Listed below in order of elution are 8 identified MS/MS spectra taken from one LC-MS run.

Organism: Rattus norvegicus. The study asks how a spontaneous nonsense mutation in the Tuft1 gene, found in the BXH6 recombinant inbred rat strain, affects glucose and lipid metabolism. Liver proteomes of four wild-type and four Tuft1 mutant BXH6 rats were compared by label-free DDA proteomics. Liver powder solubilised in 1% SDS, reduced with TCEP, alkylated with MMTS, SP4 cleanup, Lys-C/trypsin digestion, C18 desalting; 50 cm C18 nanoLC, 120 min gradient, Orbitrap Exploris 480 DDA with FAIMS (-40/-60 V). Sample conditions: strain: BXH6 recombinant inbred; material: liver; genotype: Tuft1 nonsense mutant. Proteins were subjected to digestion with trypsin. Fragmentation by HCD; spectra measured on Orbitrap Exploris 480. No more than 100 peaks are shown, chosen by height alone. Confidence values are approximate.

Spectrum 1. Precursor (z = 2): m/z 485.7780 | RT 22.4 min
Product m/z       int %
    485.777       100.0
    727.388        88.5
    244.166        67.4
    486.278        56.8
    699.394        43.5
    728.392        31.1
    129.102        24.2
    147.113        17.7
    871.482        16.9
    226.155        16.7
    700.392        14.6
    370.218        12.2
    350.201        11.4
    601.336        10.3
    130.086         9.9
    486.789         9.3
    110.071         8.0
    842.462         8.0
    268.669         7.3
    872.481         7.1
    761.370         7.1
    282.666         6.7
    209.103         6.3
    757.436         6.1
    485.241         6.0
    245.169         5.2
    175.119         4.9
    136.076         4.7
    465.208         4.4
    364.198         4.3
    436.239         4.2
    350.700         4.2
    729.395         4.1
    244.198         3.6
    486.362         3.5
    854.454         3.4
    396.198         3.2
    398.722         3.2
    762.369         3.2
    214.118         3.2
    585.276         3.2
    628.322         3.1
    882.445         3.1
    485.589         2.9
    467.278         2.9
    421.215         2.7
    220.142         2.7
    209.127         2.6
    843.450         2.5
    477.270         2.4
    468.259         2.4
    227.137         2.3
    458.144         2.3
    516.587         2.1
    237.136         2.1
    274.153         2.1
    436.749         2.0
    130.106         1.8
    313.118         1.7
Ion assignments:
parent++	485.777
b(6)	727.388
y(2)	244.166
parent++ M+1	486.278
a(6)	699.394
b(6) M+1	728.392
y(1)-H2O	129.102
y(1)	147.113
y(7)	871.482
y(2)-H2O	226.155
a(6) M+1	700.392
b(3)	370.218
y(5)	601.336
y(1)-NH3	130.086
y(7) M+1	872.481
b(5)++	282.666
y(6)	757.436
y(2) M+1	245.169
imm Y	136.076
b(6)++	364.198
y(7)++	436.239
b(6) M+2	729.395
y(7)-NH3	854.454
b(2)	214.118
y(2)-NH3	227.137
b(5)-NH3++	274.153
y(1)-H2O M+1	130.106
Peptide: VNRPPYPK
Match probability: 99%
PTMs: none
Chemical formula: C45H71N13O11
Mass error: +1.9 ppm
Cleavages seen: 6 of 7

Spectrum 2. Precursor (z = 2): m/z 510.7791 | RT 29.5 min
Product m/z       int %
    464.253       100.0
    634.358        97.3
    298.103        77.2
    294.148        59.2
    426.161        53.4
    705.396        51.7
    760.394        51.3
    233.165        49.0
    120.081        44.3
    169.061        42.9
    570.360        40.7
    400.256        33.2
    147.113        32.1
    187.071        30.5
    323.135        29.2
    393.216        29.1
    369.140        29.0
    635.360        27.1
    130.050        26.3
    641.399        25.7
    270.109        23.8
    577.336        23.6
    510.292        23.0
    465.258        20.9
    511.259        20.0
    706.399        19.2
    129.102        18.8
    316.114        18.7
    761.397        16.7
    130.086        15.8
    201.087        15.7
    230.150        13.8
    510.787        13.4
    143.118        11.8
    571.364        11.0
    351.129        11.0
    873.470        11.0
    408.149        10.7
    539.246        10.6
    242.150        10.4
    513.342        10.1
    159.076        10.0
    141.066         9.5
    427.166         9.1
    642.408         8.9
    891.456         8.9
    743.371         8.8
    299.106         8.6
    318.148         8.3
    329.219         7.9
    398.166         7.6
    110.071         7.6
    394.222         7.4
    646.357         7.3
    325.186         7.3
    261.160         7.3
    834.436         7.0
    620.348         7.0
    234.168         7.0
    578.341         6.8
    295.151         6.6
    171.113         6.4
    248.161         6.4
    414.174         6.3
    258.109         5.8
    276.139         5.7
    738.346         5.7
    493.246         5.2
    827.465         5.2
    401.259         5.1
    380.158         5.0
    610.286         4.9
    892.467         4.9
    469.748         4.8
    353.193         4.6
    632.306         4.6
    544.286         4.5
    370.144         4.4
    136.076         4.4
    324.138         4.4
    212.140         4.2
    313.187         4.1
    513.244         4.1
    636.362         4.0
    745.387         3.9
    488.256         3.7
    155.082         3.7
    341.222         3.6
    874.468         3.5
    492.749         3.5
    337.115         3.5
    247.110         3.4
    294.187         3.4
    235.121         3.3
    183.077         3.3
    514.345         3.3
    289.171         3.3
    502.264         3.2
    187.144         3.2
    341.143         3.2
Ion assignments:
y(7)	760.394
a(2)	233.165
imm F	120.081
y(4)-H2O	400.256
y(1)	147.113
y(1)-H2O	129.102
y(7) M+1	761.397
y(1)-NH3	130.086
y(2)-H2O	230.150
y(8)	873.470
y(7)-NH3	743.371
y(3)-H2O	329.219
y(6)	646.357
b(2)	261.160
a(2) M+1	234.168
y(2)	248.161
NNNA internal	414.174
y(4)-H2O M+1	401.259
y(8) M+1	874.468
parent-NH3++	502.264
Peptide: FINNNAVTK
Match probability: 99%
PTMs: none
Chemical formula: C45H73N13O14
Mass error: +3.6 ppm
Cleavages seen: 5 of 8
Taxon: Rattus norvegicus
Likely interfering peptide: EGEAGIAVM(ox)K (2+), giving b(2) 187.071, y(2) 294.148, b(3) 316.114, y(3) 393.216, y(4) 464.253, y(5) 577.336, y(6) 634.358, y(7) 705.396, y(8) 834.436, y(9) 891.456

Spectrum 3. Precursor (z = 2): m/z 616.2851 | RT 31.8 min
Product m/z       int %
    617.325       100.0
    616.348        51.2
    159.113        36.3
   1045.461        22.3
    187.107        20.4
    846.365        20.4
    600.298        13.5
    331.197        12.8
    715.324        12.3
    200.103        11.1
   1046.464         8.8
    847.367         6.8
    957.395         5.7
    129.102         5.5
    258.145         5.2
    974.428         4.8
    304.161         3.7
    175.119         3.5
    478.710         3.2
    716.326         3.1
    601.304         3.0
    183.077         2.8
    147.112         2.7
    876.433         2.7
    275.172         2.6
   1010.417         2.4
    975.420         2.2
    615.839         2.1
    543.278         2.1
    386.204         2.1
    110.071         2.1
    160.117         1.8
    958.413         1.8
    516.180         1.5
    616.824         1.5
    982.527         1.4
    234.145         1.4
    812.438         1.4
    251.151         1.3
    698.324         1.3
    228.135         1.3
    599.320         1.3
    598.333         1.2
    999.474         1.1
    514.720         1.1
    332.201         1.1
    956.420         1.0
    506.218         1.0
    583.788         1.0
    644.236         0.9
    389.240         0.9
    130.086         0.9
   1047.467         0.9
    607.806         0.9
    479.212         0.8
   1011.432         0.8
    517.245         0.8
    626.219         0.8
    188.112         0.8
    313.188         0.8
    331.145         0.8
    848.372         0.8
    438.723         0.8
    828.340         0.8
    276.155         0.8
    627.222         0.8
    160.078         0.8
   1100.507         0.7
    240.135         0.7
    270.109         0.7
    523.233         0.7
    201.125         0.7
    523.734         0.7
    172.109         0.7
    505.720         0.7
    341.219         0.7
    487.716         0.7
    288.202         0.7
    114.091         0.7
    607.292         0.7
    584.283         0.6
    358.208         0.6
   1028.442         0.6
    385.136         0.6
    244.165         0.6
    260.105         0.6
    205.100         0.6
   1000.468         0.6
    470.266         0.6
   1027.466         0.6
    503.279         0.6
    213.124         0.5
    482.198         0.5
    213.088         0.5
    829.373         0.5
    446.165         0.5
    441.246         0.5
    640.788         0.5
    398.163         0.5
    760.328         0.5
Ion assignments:
a(2)	159.113
y(10)	1045.461
b(2)	187.107
y(8)	846.365
y(6)	600.298
y(3)	331.197
y(7)	715.324
AQ internal	200.103
y(10) M+1	1046.464
y(8) M+1	847.367
y(9)-NH3	957.395
y(1)-H2O	129.102
b(3)	258.145
y(9)	974.428
y(9)-H2O++	478.710
y(7) M+1	716.326
y(6) M+1	601.304
y(1)	147.112
y(5)	543.278
b(4)	386.204
a(2) M+1	160.117
y(2)	234.145
y(10)-NH3++	514.720
y(3) M+1	332.201
y(9)-H2O	956.420
y(1)-NH3	130.086
y(10) M+2	1047.467
y(9)-H2O++ M+1	479.212
b(5)	517.245
b(2) M+1	188.112
y(3)-H2O	313.188
AQM internal	331.145
y(8) M+2	848.372
b(3)-H2O	240.135
DGP internal	270.109
y(10)++	523.233
y(10)++ M+1	523.734
AQ-CO internal	172.109
y(9)++	487.716
a(4)	358.208
y(10)-NH3	1028.442
DGPD internal	385.136
QM internal	260.105
PD internal	213.088
Peptide: SVAQMDGPDPSK
Match probability: 99%
PTMs: none
Chemical formula: C50H82N14O20S
Mass error: +0.5 ppm
Cleavages seen: 9 of 11

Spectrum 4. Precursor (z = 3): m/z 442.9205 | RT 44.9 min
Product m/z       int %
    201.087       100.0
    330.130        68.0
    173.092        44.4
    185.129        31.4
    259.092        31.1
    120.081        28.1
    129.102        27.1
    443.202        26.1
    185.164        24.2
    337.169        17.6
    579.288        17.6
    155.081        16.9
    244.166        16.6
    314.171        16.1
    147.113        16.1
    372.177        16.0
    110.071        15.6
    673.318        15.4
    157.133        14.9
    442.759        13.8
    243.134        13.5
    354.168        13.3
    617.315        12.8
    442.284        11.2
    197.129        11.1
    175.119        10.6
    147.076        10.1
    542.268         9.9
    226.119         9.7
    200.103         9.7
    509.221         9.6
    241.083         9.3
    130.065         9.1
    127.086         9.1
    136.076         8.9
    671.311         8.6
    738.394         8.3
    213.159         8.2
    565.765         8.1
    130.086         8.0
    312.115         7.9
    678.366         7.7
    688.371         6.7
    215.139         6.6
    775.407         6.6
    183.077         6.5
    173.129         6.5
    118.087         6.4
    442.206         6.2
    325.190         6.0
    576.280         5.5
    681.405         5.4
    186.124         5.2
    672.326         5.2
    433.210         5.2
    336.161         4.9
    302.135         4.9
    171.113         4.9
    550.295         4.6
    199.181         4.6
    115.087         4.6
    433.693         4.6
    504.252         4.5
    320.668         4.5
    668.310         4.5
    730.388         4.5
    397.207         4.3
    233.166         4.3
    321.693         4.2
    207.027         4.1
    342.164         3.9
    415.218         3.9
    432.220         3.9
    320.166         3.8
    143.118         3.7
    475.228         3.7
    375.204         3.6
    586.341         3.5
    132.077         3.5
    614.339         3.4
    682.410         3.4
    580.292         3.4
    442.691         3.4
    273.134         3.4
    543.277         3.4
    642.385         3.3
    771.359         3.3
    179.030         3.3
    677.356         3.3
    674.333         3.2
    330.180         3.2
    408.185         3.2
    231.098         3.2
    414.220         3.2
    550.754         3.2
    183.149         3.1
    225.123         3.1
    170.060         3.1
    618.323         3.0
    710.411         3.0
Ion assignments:
y(1)-H2O	129.102
y(2)	244.166
y(1)	147.113
y(1)-NH3	130.086
y(6)	688.371
y(7)	775.407
y(10)++	550.295
y(4)	504.252
y(3)	375.204
y(11)++	614.339
b(7)	710.411
Peptide: VKPQVSALEMPK
Match probability: 90%
PTMs: none
Chemical formula: C59H103N15O17S
Mass error: +1.5 ppm
Cleavages seen: 9 of 11
Taxon: Rattus norvegicus

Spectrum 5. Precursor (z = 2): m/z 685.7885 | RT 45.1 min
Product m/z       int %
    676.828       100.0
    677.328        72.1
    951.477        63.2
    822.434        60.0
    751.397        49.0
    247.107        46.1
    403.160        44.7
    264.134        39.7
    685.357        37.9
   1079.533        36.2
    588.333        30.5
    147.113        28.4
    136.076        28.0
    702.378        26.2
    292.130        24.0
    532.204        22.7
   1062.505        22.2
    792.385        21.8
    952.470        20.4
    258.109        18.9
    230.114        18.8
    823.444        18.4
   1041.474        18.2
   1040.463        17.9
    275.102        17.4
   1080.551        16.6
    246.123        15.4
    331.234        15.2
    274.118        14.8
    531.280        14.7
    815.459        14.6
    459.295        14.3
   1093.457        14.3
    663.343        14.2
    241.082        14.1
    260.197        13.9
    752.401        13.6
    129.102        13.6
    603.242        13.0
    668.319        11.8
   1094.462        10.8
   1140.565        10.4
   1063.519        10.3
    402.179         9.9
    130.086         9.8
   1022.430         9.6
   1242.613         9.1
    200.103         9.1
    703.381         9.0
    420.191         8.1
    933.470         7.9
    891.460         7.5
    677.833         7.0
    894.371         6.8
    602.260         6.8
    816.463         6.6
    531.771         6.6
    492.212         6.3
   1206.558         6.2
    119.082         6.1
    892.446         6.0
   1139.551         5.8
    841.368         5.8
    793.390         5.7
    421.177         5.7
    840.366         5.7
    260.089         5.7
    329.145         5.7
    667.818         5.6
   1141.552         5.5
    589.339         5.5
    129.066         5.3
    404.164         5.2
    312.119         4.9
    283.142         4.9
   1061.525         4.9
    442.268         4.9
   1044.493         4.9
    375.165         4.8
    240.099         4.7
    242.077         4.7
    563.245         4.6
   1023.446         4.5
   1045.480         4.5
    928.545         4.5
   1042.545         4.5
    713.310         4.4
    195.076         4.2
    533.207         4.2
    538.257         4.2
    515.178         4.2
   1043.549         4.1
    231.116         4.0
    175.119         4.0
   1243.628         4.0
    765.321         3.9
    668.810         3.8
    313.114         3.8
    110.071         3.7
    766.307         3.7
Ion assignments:
y(8)	792.385
y(10) M+1	1041.474
y(10)	1040.463
y(11)-H2O	1093.457
y(7)	663.343
y(11)-H2O M+1	1094.462
y(10)-H2O	1022.430
y(9)	891.460
y(8) M+1	793.390
b(3)	260.089
b(3)-H2O	242.077
y(10)-NH3	1023.446
y(1)	175.119
b(4)-H2O	313.114
Peptide: DGSAC(mmts)VEGSGSSLR
Match probability: 90%
PTMs: methylthio (MMTS) blocking on C5
Chemical formula: C51H87N17O23S2
Mass error: +1.6 ppm
Cleavages seen: 6 of 13
Taxon: Rattus norvegicus
Likely interfering peptide: QYQEAYEQALK (2+), giving y(1) 147.113, y(2) 260.197, b(2) 292.130, y(3) 331.234, b(3) 420.191, y(4) 459.295, y(8) 951.477, y(10) 1242.613

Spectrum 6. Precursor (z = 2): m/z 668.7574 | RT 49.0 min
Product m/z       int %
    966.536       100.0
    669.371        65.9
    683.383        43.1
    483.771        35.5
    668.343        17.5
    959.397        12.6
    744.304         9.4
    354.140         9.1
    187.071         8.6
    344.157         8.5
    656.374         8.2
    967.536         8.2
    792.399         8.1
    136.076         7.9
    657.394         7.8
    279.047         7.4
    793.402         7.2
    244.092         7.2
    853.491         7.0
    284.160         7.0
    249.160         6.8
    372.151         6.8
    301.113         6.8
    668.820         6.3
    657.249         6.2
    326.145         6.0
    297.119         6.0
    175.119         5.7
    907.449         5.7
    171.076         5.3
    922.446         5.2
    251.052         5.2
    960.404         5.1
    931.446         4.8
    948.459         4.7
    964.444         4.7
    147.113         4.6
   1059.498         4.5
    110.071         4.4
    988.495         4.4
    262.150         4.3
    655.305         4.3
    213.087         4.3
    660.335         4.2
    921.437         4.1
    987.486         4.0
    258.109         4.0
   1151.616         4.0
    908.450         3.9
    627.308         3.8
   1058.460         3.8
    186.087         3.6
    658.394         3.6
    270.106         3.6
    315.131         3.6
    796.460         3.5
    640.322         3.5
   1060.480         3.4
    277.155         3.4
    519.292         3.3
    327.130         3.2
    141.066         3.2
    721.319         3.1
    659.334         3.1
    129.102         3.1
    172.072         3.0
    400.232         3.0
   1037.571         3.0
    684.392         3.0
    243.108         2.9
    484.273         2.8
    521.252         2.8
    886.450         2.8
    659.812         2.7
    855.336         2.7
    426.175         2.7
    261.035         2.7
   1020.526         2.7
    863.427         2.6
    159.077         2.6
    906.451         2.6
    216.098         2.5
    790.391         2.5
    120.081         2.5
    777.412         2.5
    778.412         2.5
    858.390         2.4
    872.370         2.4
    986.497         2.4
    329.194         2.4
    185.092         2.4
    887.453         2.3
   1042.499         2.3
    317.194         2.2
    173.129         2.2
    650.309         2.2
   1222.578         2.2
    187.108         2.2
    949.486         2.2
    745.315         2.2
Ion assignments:
y(8)	959.397
y(6)	744.304
imm Y	136.076
b(2)	279.047
a(2)	251.052
y(8) M+1	960.404
y(1)	147.113
y(9)	1058.460
y(1)-H2O	129.102
y(7)-NH3	855.336
b(2)-H2O	261.035
y(7)	872.370
Peptide: EC(mmts)VSQSPTC(mmts)YK
Match probability: 90%
PTMs: methylthio (MMTS) blocking on C2 and methylthio (MMTS) blocking on C9
Chemical formula: C53H85N13O19S4
Mass error: +2.6 ppm
Cleavages seen: 5 of 10

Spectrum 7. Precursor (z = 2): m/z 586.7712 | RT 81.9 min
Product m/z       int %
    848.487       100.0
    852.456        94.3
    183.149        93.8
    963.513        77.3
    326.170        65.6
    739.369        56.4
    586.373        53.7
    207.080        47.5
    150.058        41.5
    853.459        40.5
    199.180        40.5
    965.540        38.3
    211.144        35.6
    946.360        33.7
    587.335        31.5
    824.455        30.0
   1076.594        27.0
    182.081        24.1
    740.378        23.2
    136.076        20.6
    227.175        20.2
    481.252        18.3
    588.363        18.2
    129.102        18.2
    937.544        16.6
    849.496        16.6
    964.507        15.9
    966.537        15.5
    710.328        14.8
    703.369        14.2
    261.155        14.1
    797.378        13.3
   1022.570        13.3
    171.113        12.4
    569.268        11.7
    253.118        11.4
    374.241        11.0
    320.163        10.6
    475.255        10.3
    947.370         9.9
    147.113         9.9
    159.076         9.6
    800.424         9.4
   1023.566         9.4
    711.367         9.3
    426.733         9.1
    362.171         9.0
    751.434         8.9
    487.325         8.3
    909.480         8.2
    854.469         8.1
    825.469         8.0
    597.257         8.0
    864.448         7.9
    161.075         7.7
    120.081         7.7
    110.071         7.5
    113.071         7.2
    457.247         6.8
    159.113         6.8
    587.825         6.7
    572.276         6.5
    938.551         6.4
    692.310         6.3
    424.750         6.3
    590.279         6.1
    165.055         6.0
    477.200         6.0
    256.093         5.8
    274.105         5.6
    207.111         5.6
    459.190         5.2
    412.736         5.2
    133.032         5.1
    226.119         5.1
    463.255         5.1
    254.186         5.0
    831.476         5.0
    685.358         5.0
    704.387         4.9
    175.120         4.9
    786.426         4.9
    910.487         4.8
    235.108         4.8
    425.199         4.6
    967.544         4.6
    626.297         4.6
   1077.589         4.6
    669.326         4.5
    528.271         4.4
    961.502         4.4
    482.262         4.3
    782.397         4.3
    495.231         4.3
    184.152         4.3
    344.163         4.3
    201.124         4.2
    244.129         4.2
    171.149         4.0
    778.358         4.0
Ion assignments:
a(2)	199.180
y(8)	946.360
imm Y	136.076
b(2)	227.175
y(1)-H2O	129.102
y(6)	710.328
y(7)	797.378
y(8) M+1	947.370
y(1)	147.113
y(5)	597.257
y(6)-H2O	692.310
y(3)	425.199
y(2)-H2O	244.129
Peptide: LLC(mmts)SIGDYDK
Match probability: 90%
PTMs: methylthio (MMTS) blocking on C3
Chemical formula: C50H81N11O17S2
Mass error: +2.1 ppm
Cleavages seen: 6 of 9

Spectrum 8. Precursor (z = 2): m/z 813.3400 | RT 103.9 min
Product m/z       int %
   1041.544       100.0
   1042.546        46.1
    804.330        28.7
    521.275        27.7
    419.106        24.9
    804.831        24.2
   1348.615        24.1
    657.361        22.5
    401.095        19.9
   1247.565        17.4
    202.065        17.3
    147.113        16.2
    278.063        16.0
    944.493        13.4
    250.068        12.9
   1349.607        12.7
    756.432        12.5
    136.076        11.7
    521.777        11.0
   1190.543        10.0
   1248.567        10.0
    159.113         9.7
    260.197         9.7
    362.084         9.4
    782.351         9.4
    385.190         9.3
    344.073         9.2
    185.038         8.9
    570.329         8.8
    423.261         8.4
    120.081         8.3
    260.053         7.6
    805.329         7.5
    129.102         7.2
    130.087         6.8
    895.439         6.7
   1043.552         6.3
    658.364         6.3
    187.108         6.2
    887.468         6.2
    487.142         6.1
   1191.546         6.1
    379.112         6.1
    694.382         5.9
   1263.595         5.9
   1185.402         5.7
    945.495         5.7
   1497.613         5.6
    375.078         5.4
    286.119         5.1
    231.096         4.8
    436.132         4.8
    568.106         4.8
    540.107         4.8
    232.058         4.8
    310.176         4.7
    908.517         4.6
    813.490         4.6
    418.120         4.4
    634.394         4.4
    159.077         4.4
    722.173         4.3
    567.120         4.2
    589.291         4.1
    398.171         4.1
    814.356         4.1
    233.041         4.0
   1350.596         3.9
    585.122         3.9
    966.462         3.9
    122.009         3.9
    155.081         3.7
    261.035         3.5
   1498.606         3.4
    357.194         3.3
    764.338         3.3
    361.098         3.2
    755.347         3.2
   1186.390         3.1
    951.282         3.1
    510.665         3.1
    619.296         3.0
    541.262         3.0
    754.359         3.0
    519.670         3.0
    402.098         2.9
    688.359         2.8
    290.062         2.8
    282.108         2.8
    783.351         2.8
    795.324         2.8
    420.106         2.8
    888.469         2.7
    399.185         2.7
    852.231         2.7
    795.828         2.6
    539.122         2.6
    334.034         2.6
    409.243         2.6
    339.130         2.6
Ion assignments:
y(9)	1041.544
y(9) M+1	1042.546
parent-H2O++	804.330
y(9)++	521.275
b(4)-NH3	419.106
parent-H2O++ M+1	804.831
y(12)	1348.615
y(5)	657.361
y(11)	1247.565
y(1)	147.113
b(2)	278.063
y(8)	944.493
a(2)	250.068
y(6)	756.432
imm Y	136.076
y(9)++ M+1	521.777
y(10)	1190.543
y(11) M+1	1248.567
VS-CO internal	159.113
y(2)	260.197
b(3)-NH3	362.084
PGMV internal	385.190
y(4)	570.329
y(3)	423.261
imm F	120.081
b(2)-H2O	260.053
parent-H2O++ M+2	805.329
y(1)-H2O	129.102
y(1)-NH3	130.087
y(9) M+2	1043.552
y(5) M+1	658.364
VS internal	187.108
y(7)	887.468
y(10) M+1	1191.546
b(3)	379.112
b(11)-H2O	1185.402
y(8) M+1	945.495
y(13)	1497.613
b(4)	436.132
b(5)-NH3	568.106
b(4)-H2O	418.120
TG internal	159.077
b(7)-NH3	722.173
b(5)-H2O	567.120
SFY internal	398.171
b(5)	585.122
PG internal	155.081
b(2)-NH3	261.035
y(13) M+1	1498.606
b(3)-H2O	361.098
b(11)-NH3	1186.390
PGMVSF internal	619.296
b(4)-NH3 M+1	420.106
y(7) M+1	888.469
b(8)-H2O	852.231
Peptide: QC(mmts)TGC(mmts)PGMVSFYIK
Match probability: 99%
PTMs: methylthio (MMTS) blocking on C2 and methylthio (MMTS) blocking on C5
Chemical formula: C69H108N16O19S5
Mass error: +4.6 ppm
Cleavages seen: 13 of 13
Taxon: Rattus norvegicus